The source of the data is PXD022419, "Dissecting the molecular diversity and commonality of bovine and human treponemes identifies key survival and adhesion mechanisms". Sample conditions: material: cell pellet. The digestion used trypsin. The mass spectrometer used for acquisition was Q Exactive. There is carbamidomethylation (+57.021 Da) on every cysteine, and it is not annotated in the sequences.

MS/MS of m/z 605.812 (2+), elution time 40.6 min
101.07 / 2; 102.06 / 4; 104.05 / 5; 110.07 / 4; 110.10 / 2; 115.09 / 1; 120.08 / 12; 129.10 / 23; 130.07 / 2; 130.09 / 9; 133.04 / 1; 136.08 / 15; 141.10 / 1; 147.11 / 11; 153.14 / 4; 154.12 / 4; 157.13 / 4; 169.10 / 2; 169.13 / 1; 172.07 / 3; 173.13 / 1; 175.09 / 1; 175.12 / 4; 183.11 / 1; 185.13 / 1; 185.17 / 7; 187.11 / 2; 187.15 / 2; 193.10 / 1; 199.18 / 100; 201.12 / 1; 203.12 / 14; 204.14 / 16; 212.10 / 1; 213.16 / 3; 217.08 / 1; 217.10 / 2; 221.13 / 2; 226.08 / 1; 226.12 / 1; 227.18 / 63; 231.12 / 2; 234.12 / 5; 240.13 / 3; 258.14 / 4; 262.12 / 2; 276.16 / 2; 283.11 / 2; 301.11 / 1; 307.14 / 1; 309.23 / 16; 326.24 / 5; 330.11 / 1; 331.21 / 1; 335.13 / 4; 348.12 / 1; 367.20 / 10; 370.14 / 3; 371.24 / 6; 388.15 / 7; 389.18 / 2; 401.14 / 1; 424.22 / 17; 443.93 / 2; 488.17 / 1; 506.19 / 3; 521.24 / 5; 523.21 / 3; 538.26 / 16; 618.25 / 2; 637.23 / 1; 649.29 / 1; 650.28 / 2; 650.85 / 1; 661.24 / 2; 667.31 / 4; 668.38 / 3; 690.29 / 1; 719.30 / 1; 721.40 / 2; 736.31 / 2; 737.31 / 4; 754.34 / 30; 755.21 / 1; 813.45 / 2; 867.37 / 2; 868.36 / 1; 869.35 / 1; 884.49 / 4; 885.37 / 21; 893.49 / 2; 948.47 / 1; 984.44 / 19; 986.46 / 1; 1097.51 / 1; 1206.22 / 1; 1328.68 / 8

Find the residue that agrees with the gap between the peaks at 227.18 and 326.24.
That is a gap of 99.06, so it matches valine (V) (residue mass 99.07).

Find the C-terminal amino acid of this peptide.
It is lysine (K).

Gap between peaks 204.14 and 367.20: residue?
A residue mass of 163.06, that of tyrosine (Y), matches the observed gap of 163.06.

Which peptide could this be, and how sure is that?
LLVMSENGYGK - 0.99

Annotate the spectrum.
147.11 is y(1) | 204.14 is y(2) | 367.20 is y(3) | 424.22 is y(4) | 538.26 is y(5) | 667.31 is y(6) | 754.34 is y(7) | 885.37 is y(8) | 984.44 is y(9) | 227.18 is b(2) | 326.24 is b(3) | 129.10 is y(1)-H2O | 130.09 is y(1)-NH3 | 187.11 is y(2)-NH3 | 521.24 is y(5)-NH3 | 649.29 is y(6)-H2O | 650.28 is y(6)-NH3 | 737.31 is y(7)-NH3 | 867.37 is y(8)-H2O | 868.36 is y(8)-NH3 | 199.18 is a(2) | 172.07 is int. NG | 185.17 is int. LV-CO | 203.12 is int. VM-CO | 213.16 is int. LV | 217.08 is int. SE | 231.12 is int. VM | 283.11 is int. ENG-H2O | 301.11 is int. ENG | 330.11 is int. MSE-H2O | 335.13 is int. NGY | 348.12 is int. MSE | 388.15 is int. SENG | 102.06 is immonium E | 104.05 is immonium M | 136.08 is immonium Y